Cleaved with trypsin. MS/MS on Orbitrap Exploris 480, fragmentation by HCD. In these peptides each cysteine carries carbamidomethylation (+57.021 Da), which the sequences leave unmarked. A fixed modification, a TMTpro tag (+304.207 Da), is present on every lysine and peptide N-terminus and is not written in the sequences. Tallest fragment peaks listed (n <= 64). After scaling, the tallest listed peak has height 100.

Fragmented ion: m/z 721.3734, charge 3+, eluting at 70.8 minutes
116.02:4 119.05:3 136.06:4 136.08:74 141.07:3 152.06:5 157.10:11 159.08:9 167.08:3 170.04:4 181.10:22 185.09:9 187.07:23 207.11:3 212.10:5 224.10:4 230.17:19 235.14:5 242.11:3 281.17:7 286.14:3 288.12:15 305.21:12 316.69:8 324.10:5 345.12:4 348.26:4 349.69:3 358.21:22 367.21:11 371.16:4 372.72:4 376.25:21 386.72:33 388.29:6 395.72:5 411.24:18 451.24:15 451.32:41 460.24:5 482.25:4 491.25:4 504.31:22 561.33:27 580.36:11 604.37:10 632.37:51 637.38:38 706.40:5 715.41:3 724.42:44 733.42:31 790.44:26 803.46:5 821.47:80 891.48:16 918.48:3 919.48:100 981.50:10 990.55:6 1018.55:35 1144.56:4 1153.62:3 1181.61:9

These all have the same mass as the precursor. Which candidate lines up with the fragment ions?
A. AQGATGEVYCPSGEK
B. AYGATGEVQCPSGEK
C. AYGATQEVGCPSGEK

A.

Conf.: 99%
Explained peaks: 919.48: b_7 | 821.47: y_5 | 136.08: Imm-Y | 632.37: b_4 | 724.42: y_4 | 451.32: y_1 | 637.38: y_3 | 1018.55: b_8 | 733.42: b_5 | 561.33: b_3 | 790.44: b_6 | 187.07: internal GE | 504.31: b_2 | 376.25: b_1 | 411.24: y_5^2 | 891.48: a_7 | 288.12: internal TGE | 305.21: cleaved tag | 157.10: internal PS-CO | 580.36: y_2 | 981.50: y_6 | 604.37: a_4 | 159.08: internal TG | 185.09: internal PS | 1181.61: b_9 | 990.55: a_8 | 706.40: y_4-H2O | 803.46: y_5-H2O | 324.10: internal YC | 345.12: internal CPS | 371.16: internal PSGE | 491.25: y_6^2 | 224.10: internal PSG-H2O | 482.25: y_6-H2O^2 | 1144.56: y_7 | 348.26: a_1 | 286.14: internal GEV | 715.41: b_5-H2O | 141.07: internal TG-H2O | 1153.62: a_9 | 167.08: internal PS-H2O | 242.11: internal PSG